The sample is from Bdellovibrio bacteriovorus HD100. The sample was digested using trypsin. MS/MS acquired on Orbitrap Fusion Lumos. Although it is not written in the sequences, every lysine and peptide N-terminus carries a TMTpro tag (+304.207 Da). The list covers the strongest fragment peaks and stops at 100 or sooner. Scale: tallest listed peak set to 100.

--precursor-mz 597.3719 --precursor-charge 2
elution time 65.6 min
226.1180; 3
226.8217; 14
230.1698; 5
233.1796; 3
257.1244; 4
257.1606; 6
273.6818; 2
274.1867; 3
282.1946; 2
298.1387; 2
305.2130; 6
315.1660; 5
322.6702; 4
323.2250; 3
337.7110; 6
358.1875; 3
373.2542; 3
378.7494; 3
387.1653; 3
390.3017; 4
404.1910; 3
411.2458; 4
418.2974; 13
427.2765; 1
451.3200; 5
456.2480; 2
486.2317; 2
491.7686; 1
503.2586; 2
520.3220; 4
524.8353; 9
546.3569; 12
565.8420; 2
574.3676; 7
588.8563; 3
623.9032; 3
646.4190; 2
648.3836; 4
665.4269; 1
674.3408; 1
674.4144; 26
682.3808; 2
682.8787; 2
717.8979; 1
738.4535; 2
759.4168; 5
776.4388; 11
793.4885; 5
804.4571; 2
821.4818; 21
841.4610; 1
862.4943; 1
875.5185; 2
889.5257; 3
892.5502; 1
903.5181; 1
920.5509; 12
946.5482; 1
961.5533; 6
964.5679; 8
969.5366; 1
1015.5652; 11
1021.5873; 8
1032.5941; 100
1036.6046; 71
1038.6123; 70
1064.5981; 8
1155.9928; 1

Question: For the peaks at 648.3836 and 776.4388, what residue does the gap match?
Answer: A gap of 128.0552 fits glutamine (Q), residue mass 128.0586.

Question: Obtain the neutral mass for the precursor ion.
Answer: 1192.729 Da, found by subtracting 1.00728 from the m/z and multiplying the difference by 2.

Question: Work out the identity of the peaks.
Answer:
mz,ion
257.16,y(2)-17
274.19,y(2)
305.21,whole tag
373.25,y(3)
390.30,a(1)
404.19,int. QQF
418.30,b(1)
503.26,int. QQFV
520.32,y(4)
546.36,b(2)
588.86,precursor-17^2
646.42,a(3)
648.38,y(5)
674.41,b(3)
759.42,y(6)-17
776.44,y(6)
793.49,a(4)
804.46,b(4)-17
821.48,b(4)
892.55,a(5)
903.52,b(5)-17
920.55,b(5)

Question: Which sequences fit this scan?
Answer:
#1 LQQFVVR	99%

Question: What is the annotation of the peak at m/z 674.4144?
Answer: mz=674.4144; ion=b(3); description=the first 3 residues (LQQ), charge 1+

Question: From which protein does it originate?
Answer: DNA mismatch repair protein MutS (B9G79_04695, A0A1Z3N612), residues 100 to 106.

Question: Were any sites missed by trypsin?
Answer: No missed cleavages.